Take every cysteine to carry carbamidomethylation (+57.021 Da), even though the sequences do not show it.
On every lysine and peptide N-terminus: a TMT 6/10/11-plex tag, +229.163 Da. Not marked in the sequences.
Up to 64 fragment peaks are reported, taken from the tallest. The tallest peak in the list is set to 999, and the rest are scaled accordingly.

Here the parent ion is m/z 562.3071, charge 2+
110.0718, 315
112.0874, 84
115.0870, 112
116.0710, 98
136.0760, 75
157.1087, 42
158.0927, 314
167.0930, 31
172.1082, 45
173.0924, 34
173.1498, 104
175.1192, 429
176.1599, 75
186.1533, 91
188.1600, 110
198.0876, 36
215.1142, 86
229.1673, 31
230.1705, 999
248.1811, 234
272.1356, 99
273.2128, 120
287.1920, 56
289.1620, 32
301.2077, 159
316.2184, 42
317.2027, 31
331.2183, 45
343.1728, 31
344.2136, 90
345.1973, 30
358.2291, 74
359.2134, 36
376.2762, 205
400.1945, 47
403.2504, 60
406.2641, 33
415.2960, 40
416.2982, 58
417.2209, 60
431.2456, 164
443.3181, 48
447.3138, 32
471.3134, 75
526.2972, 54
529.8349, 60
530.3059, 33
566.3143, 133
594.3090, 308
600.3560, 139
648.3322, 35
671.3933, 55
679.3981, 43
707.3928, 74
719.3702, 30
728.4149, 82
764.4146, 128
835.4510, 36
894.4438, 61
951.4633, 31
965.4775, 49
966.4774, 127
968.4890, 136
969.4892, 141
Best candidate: GGSYIGAGGR, firm, 99%
Mods: only the fixed ones
Formula: C45[13C]4H79N14[15N]O15
Calculated mass: 1122.5985 Da
Share of listed intensity explained: 51%
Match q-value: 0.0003
From protein: S1 motif domain-containing protein (EMIHUDRAFT_366908, R1EJA0)
Precursor neutral mass: 1122.600 Da
Order not fixed by the main ion series: none
Peaks accounted for:
R-NH3 immonium: 112.0874
Y immonium: 136.0760
y1-H2O+: 157.1087
y1-NH3+: 158.0927
y1+: 175.1192
y2-NH3+: 215.1142
cleaved tag: 230.1705
y3-NH3+: 272.1356
b1+: 287.1920
y3+: 289.1620
a2+: 316.2184
y4-NH3+: 343.1728
b2+: 344.2136
y5-NH3+: 400.1945
a3+: 403.2504
y5+: 417.2209
b3+: 431.2456
y6+: 530.3059
a4+: 566.3143
b4+: 594.3090
a5+: 679.3981
b5+: 707.3928
b6+: 764.4146
b7+: 835.4510

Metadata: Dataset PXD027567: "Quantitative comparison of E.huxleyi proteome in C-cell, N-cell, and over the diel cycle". The sample material stems from Emiliania huxleyi. Protein cleavage by trypsin. Tandem mass spectra were obtained on Q Exactive HF by means of HCD fragmentation.